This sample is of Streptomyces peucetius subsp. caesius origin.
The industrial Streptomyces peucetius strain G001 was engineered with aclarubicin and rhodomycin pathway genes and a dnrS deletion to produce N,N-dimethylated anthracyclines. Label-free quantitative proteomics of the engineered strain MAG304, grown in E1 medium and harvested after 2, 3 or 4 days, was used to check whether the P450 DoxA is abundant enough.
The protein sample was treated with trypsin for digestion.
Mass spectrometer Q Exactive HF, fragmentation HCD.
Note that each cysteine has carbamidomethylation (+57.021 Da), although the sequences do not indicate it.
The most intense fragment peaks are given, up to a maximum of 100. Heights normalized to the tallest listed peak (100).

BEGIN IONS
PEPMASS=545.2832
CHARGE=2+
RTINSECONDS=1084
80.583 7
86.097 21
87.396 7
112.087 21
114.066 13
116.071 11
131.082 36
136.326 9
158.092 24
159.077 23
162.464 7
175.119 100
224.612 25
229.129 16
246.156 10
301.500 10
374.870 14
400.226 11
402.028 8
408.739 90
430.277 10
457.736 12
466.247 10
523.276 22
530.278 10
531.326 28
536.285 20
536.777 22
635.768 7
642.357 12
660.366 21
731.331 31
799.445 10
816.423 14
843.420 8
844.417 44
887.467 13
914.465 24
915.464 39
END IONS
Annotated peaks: 175.119 -> y1, 408.739 -> y7^2, 844.417 -> b8, 915.464 -> b9, 131.082 -> a2, 731.331 -> b7, 531.326 -> y5, 914.465 -> y8-NH3, 158.092 -> y1-NH3, 159.077 -> b2, 536.777 -> p-NH3^2, 86.097 -> imm. L/I, 660.366 -> y6, 112.087 -> imm. R-NH3, 536.285 -> p-H2O^2, 229.129 -> y2-NH3, 816.423 -> a8, 642.357 -> y6-H2O, 457.736 -> y8-NH3^2, 400.226 -> y7-NH3^2, 466.247 -> y8^2, 799.445 -> y7-NH3, 246.156 -> y2, 430.277 -> y4
Proposed sequence: SADRETALAR (prob. 0.90)
Modifications: none
Molecular formula: C43H76N16O17
Calculated monoisotopic mass: 1088.5574 Da
Precursor error: -5.1 ppm
Bonds covered: 8 of 9
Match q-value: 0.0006
Taxon: Streptomyces peucetius
Observed mass: 1088.552 Da